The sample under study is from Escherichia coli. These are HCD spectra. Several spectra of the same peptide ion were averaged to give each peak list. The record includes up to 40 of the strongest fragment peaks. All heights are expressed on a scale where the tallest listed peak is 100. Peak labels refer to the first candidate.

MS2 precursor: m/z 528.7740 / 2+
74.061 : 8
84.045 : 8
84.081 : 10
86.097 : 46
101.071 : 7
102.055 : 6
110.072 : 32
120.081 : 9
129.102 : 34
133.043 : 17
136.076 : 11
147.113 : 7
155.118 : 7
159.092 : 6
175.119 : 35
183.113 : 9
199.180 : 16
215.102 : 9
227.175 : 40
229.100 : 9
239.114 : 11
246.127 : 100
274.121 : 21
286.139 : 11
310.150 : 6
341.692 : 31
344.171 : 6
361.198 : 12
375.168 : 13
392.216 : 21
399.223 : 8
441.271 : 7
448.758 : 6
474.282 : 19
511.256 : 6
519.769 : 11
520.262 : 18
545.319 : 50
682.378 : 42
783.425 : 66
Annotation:
y1 175.119
y2 361.198
y3 474.282
y4 545.319
y5 682.378
y5²⁺ 341.692
y6 783.425
y6²⁺ 392.216
y7²⁺ 448.758
b2 274.121
b3 375.168
y2-NH3 344.171
a1 133.043
a2 246.127
parent-H2O²⁺ 519.769
parent-NH3²⁺ 520.262
TH internal 239.114
THA internal 310.150
imm T 74.061
imm L/I 86.097
imm H 110.072
imm W 159.092
Match: C[Carbamidomethyl]LTHALWR - 99%
Calculated mass: 1055.5335 Da; Matched intensity: 73%; Protein match: HTH-type transcriptional regulator IscR (iscR, P0AGK8); Protein positions: 104-111; Residues the ladder does not order: none